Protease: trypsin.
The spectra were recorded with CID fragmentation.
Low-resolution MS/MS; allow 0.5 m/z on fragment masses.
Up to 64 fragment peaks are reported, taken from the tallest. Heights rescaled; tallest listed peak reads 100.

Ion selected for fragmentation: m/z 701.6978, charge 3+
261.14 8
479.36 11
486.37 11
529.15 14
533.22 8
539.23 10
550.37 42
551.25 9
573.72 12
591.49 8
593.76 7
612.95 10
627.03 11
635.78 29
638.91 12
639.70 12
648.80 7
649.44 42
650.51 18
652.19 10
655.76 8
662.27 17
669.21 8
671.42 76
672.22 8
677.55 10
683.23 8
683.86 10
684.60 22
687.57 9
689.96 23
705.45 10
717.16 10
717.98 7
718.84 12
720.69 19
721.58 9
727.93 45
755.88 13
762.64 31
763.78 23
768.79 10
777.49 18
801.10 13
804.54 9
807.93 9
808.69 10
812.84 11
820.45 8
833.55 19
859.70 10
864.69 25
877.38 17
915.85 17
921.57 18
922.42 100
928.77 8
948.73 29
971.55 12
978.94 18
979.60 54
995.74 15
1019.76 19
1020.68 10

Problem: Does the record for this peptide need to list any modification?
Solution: No modification to report.

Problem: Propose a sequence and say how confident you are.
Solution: {"LFGSVTNHDIADALVAQGFK": "99%"}

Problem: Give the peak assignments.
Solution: y18(2+) at 922.42, b13(2+) at 671.42, b14(2+) at 727.93, y6 at 649.44, y5 at 550.37, y7 at 762.64, y9 at 948.73, y10 at 1019.76, y8 at 833.55, b15(2+) at 777.49, y6 M+1 at 650.51, b17(2+) at 877.38, y19(2+) at 995.74, b9 at 971.55, y4 at 479.36, b5-H2O or b9(2+) at 486.37, y10 M+1 at 1020.68, y5 M+1 at 551.25, b2 at 261.14

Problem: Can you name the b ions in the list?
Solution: b2, b9, b13, b14, b15 and b17.

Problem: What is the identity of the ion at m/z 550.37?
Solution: At m/z 550.37 the ion is y5, which denotes the last 5 residues (AQGFK), charge 1+.

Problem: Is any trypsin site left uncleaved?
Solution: No, none.